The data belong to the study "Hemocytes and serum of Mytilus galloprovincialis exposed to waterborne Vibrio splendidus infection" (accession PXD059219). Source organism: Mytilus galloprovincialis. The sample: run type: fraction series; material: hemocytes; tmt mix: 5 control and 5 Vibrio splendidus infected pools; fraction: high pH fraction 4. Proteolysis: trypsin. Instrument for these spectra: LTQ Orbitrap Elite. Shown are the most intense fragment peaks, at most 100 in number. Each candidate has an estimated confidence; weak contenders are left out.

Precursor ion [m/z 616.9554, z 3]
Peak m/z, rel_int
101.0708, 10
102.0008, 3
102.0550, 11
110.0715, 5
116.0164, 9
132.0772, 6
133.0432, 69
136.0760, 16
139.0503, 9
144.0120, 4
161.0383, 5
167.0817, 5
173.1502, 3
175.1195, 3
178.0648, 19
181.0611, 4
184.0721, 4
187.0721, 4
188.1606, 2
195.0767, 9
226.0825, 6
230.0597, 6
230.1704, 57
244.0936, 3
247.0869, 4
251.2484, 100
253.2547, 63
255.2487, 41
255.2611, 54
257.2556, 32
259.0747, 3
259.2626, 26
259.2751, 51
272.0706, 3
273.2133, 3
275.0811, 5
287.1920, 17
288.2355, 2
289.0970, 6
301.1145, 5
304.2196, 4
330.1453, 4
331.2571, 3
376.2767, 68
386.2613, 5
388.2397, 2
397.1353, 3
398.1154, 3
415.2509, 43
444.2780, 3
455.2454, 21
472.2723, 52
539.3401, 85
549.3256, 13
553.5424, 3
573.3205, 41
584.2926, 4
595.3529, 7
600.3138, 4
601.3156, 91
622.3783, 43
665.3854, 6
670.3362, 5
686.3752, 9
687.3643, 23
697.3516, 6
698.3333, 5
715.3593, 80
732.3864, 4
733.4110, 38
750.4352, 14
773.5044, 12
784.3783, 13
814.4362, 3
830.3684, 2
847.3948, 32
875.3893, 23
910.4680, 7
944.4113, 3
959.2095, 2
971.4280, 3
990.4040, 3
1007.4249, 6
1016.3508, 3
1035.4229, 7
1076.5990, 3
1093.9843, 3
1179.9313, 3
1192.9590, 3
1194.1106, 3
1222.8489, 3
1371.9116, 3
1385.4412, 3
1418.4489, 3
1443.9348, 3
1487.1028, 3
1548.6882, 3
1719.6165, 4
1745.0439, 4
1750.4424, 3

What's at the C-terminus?
K, lysine.

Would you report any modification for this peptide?
Yes. On the peptide: a TMT 6/10/11-plex tag on the N-terminus, carbamidomethylation on C6, carbamidomethylation on C7, oxidation on M9 and a TMT 6/10/11-plex tag on K11.

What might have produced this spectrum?
1. (tmt)-GQGENC(cam)C(cam)QM(ox)YK(tmt) (almost certain)

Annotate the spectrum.
101.0708 imm(Q) | 102.0550 imm(E) | 133.0432 imm(C(cam)) | 136.0760 imm(Y) | 230.1704 whole tag | 287.1920 b(1) | 301.1145 GEN internal | 376.2767 y(1) | 415.2509 b(2) | 444.2780 a(3) | 455.2454 b(3)-NH3 | 472.2723 b(3) | 539.3401 y(2) | 573.3205 a(4) | 584.2926 b(4)-NH3 | 601.3156 b(4) | 622.3783 y(3)-CH4SO | 686.3752 y(3) | 687.3643 a(5) | 697.3516 b(5)-H2O | 698.3333 b(5)-NH3 | 715.3593 b(5) | 750.4352 y(4)-CH4SO | 814.4362 y(4) | 847.3948 a(6) | 875.3893 b(6) | 910.4680 y(5)-CH4SO | 1007.4249 a(7) | 1035.4229 b(7)

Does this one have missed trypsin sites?
Count: 0.

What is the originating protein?
C-type lectin domain-containing protein (MGAL_10B066371, A0A8B6DQ42), residues 142 to 152.

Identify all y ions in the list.
y1, y2, y3 and y4.